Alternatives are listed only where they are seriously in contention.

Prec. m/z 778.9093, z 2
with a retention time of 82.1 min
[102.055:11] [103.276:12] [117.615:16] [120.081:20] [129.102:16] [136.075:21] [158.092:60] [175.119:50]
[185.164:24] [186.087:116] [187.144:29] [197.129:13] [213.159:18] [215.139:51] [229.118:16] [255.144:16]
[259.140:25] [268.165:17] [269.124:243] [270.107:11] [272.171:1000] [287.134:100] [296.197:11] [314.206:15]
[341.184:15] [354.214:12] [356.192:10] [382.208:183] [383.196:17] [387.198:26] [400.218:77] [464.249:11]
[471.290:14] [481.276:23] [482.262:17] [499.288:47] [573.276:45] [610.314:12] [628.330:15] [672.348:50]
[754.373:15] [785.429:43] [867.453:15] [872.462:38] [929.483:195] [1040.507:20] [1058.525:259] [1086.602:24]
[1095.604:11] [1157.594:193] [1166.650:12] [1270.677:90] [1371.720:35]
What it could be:
- NATLVEGSLVWDPR, probability 99%
Modifications: none
Matched intensity: 94%
Backbone bonds with an ion: 12 of 13
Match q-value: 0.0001
Taxon: Marchantia polymorpha
Precursor neutral mass: 1555.804 Da
Residues the ladder does not order: N1-A2
Fragment annotation:
mz,ion
102.055,immonium E
158.092,a2
175.119,y1
185.164,int LV-CO
186.087,b2
187.144,int TL-CO
197.129,int TL-H2O
213.159,int LV
215.139,int TL
229.118,int VE
255.144,y2-NH3
259.140,a3
269.124,b3-H2O
270.107,b3-NH3
272.171,y2
287.134,b3
296.197,int TLV-H2O
314.206,int TLV
382.208,b4-H2O
383.196,b4-NH3
387.198,y3
400.218,b4
471.290,a5
481.276,b5-H2O
482.262,b5-NH3
499.288,b5
573.276,y4
610.314,b6-H2O
628.330,b6
672.348,y5
754.373,b8-H2O
785.429,y6
867.453,b9-H2O
872.462,y7
929.483,y8
1040.507,y9-H2O
1058.525,y9
1157.594,y10
1270.677,y11
1371.720,y12

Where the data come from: organism=Marchantia polymorpha. Experimental condition: run type: fraction series; material: thallus with rhizoids; pooled conditions: Tak-1, Tak-2, Mpfer-1, Mpmri-1; extract: strong cation exchange fractionation; fraction: SCX fraction 7. Protease: trypsin. MS/MS on Q Exactive Plus, fragmentation by HCD.